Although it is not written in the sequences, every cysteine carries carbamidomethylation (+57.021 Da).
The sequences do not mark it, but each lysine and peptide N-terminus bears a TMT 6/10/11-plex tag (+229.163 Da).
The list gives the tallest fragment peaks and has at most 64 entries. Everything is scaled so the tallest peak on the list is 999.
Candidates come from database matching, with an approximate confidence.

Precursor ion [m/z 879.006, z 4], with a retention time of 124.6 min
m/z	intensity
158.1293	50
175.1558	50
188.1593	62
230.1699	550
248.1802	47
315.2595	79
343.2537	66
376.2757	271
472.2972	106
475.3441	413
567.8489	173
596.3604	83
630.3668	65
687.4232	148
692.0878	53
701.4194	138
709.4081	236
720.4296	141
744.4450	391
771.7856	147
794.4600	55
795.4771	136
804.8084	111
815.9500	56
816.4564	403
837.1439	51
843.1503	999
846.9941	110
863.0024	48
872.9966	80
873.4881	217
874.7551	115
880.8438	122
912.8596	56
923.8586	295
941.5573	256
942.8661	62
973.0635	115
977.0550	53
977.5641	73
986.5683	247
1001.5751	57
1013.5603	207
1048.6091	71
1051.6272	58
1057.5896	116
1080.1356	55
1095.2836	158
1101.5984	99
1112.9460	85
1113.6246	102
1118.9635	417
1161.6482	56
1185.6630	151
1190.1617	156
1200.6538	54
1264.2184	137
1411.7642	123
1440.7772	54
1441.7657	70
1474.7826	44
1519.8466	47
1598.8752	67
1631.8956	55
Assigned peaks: 376.2757: y1 +K | 475.3441: y2 +V | 687.4232: y4 +PD | 744.4450: y5 +G | 873.4881: y6 +E | 986.5683: y7 +I | 1101.5984: y8 +D | 1411.7642: y12 | 941.5573: y14^2 +LK | 1048.6091: y16^2 +VD | 1161.6482: y18^2 +PE | 1190.1617: y19^2 +G | 912.8596: y20^3 +K | 1057.5896: y24^3 | 343.2537: b1 +I | 472.2972: b2 +E | 630.3668: b4 +GT | 567.8489: b6^2 +FK | 596.3604: b7^2 +G | 709.4081: b9^2 +PE | 1631.8956: b11 +VD | 816.4564: b11^2 | 872.9966: b12^2 +L | 1051.6272: b13^2 +K | 701.4194: b13^3 | 1080.1356: b14^2 +G | 720.4296: b14^3 | 771.7856: b16^3 +PG | 804.8084: b17^3 +V | 1264.2184: b18^2 +D | 843.1503: b18^3 | 880.8438: b19^3 +I | 923.8586: b20^3 +E | 942.8661: b21^3 +G | 1519.8466: b23^2 +PD | 1013.5603: b23^3 | 315.2595: a1 | 874.7551: p-17^4 | 230.1699: whole tag
ID: IEGTFKGPEVDLKGPGVDIEGPDVK - secure, 99%
Modified residues: only the fixed ones
Chemical formula: C148[13C]16H266N32[15N]4O47
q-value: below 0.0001
Taxon: Felis catus

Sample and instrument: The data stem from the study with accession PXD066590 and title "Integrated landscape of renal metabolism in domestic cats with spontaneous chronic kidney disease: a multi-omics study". The biological material was derived from Felis catus. Sample details: material: kidney medulla. The protease used was trypsin. Measured on Orbitrap Fusion Lumos.